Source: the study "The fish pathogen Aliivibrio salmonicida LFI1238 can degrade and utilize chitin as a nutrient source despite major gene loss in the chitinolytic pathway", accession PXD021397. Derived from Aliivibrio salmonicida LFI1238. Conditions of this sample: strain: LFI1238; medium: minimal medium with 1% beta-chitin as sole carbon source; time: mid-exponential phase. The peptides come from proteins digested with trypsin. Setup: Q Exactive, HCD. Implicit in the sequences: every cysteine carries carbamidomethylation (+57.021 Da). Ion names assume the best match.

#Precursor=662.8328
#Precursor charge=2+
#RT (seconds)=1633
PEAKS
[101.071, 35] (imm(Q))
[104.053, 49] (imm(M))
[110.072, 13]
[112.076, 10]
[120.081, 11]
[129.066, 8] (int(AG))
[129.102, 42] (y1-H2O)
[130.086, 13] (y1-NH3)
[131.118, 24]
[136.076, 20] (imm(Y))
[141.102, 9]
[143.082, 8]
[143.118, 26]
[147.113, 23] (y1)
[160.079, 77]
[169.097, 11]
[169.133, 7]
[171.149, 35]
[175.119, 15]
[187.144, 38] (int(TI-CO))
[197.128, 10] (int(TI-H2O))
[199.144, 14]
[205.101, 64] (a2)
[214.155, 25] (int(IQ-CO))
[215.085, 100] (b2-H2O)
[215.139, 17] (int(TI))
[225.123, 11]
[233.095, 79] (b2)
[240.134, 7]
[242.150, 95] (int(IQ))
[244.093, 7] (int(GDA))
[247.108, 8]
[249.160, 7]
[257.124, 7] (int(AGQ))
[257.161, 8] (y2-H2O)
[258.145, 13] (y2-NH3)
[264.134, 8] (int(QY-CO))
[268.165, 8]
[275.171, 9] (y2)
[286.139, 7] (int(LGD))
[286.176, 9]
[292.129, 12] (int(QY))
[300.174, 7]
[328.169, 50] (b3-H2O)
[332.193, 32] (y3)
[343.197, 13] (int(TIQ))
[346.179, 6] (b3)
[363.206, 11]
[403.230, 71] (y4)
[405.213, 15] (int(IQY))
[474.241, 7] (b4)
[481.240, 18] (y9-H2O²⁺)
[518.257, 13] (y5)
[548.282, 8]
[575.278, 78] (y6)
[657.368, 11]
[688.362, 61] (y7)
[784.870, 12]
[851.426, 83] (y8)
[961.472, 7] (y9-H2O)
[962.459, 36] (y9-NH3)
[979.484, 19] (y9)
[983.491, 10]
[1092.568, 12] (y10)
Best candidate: MTIQYLGDAGQK (very strong, 99%)
Modifications: none
Precursor error: +1.3 ppm
Explained intensity: 77%
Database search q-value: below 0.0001
Taxon: Aliivibrio salmonicida
Residues the ladder does not order: M1-T2